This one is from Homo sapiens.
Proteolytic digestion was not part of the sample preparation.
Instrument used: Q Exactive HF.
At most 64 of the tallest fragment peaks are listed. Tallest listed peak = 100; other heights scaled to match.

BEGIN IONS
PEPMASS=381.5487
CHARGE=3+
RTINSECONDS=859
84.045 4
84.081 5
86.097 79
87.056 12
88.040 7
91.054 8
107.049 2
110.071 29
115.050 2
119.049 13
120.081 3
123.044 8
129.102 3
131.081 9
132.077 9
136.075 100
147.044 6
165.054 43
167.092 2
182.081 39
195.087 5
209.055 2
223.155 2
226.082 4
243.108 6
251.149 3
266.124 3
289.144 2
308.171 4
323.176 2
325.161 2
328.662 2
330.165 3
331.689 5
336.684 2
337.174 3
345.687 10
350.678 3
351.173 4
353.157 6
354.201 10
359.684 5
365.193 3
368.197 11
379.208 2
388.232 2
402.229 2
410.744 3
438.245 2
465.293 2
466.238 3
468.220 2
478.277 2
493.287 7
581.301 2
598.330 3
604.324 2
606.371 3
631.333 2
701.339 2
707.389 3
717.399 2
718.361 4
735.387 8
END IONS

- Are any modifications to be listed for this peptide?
  No reportable modification.

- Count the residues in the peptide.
  Peptide length = 9 residues.

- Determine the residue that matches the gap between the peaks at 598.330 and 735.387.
  Delta = 137.057; match: histidine (H) (residue mass 137.059).

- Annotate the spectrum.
  182.081 y1 +Y | 243.108 b2 +NQ | 598.330 b5 +KNL | 735.387 b6 +H | 368.197 b6++ | 226.082 b2-NH3 | 468.220 b4-NH3 | 581.301 b5-NH3 | 718.361 b6-NH3 | 359.684 b6-NH3++ | 87.056 a1 | 707.389 a6 | 223.155 internal LH-CO | 251.149 internal LH | 365.193 internal NLH | 478.277 internal NLHI | 493.287 internal KNLH | 84.045 imm(Q-NH3) | 84.081 imm(K-NH3) | 86.097 imm(L/I) | 110.071 imm(H) | 136.075 imm(Y)

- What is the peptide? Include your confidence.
  1) NQKNLHILY 0.98

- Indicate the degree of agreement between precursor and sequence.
  Error in ppm: -0.1 (calculated m/z 381.5487).